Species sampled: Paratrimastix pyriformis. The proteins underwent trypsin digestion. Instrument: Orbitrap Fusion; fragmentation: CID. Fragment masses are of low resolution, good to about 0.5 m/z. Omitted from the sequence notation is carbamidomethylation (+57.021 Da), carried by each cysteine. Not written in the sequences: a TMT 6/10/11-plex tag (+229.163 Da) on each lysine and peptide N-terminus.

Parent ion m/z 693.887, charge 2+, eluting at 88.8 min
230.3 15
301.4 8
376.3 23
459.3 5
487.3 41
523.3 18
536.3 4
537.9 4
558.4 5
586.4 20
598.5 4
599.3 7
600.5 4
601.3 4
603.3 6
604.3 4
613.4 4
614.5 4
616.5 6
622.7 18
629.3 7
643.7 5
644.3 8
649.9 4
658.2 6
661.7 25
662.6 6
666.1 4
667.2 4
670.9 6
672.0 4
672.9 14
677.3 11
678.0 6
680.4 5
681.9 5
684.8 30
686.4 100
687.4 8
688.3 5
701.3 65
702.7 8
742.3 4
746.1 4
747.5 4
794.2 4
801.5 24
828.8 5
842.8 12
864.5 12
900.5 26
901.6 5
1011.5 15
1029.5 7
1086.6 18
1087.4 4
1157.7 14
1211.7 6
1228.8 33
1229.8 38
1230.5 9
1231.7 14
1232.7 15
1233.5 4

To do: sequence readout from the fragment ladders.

With a charge of 2+, the precursor at m/z 693.887 amounts to 1385.759 Da as a neutral molecule.

y ladder from the C-terminus, baseline water + proton = 19.018:
y1 376.3: +357.3 = K(+229.16)
y2 523.3: +147.0 = F
y3 686.4: +163.1 = Y
y4 801.5: +115.1 = D
y5 900.5: +99.0 = V
y6 1029.5: +129.0 = E
y7 1086.6: +57.1 = G
MH+ - last y ion: 300.2 = A with the terminal +229.16

b fragments, read from the N-terminus, starting with one proton (1.007):
b? 487.3: +486.3 = a gap, perhaps A + W, or C(+57.02) + P, or E + Q, or R + T, after taking off the terminal +229.16
b? 586.4: +99.1 = V
b? 701.3: +114.9 = D
b? 864.5: +163.2 = Y
b? 1011.5: +147.0 = F
Final b -> MH+ less water: 357.3 = K(+229.16)

The peptide that matches is AGEVDYFK, with a calculated mass of 1385.760 Da.

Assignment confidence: 0.99
Peak identities: 376.3 is y1 | 459.3 is a3 | 487.3 is b3 | 523.3 is y2 | 558.4 is a4 | 586.4 is b4 | 684.8 is precursor-H2O(2+) | 686.4 is y3 | 687.4 is y3 iso1 | 701.3 is b5 | 801.5 is y4 | 864.5 is b6 | 900.5 is y5 | 901.6 is y5 iso1 | 1011.5 is b7 | 1029.5 is y6 | 1086.6 is y7 | 1087.4 is y7 iso1